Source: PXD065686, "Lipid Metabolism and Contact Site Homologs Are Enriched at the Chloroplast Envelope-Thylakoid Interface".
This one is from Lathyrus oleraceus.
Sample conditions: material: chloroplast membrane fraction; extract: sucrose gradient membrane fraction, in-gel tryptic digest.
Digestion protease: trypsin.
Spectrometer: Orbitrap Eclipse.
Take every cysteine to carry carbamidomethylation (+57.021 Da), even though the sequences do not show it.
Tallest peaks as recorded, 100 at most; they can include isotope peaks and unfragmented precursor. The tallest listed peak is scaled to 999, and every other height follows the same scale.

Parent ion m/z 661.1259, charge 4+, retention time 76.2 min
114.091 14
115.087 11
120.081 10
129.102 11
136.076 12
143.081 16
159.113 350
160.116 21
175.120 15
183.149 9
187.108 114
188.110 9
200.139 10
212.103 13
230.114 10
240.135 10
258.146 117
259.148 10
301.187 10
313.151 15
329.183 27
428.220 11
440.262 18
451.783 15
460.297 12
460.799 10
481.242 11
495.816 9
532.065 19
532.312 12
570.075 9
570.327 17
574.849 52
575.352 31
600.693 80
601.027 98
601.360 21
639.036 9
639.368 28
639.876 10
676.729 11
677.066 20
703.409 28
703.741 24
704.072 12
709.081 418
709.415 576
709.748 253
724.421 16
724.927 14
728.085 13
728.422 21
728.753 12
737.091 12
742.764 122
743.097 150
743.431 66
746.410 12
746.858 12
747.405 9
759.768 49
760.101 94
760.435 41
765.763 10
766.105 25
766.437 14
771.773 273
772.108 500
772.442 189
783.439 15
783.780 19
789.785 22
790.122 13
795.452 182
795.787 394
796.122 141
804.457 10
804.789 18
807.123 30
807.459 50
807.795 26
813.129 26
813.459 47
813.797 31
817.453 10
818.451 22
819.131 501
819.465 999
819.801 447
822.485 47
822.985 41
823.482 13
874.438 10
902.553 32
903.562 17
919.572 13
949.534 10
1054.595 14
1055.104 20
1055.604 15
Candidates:
1. SVAASTPLDRPVGLESAAPLLRPAPR (confidence 99%)
Modifications: none | Formula: C116H197N35O35 | Theoretical neutral mass: 2640.4711 Da | Bond coverage: 16 of 25 | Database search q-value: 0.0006 | Residues the ladder does not order: S1-V2, P11-V12, G13-L14, S16-A17, P19-R22, P23-P25
Fragment annotation:
115.087	int(AA-CO)
143.081	int(AA)
159.113	a2
160.116	a2 isotope
175.120	y1
187.108	b2
188.110	b2 isotope
212.103	int(AAS-H2O)
230.114	int(AAS)
240.135	b3-H2O
258.146	b3
259.148	b3 isotope
301.187	a4
329.183	b4
440.262	y4
451.783	y8-NH3++
460.297	y8++
460.799	y8++ isotope
495.816	y9++
574.849	y11++
575.352	y11++ isotope
600.693	y17+++
601.027	y17+++ isotope
601.360	y17+++ 2nd isotope
639.036	y18+++
639.368	y12++
676.729	y19+++
677.066	y19+++ isotope
709.081	y20+++
709.415	y20+++ isotope
709.748	y20+++ 2nd isotope
724.421	y14++
724.927	y14++ isotope
742.764	y21+++
743.097	y21+++ isotope
743.431	y21+++ 2nd isotope
771.773	y22+++
772.108	y22+++ isotope
772.442	y22+++ 2nd isotope
795.452	y23+++
795.787	y23+++ isotope
796.122	y23+++ 2nd isotope
819.131	y24+++
819.465	y24+++ isotope
819.801	y24+++ 2nd isotope
822.485	y16++
822.985	y16++ isotope
823.482	y16++ 2nd isotope
902.553	y8-NH3
903.562	y8-NH3 isotope
949.534	y18-NH3++
1054.595	y20-NH3++
1055.104	y20-NH3++ isotope
1055.604	y20-NH3++ 2nd isotope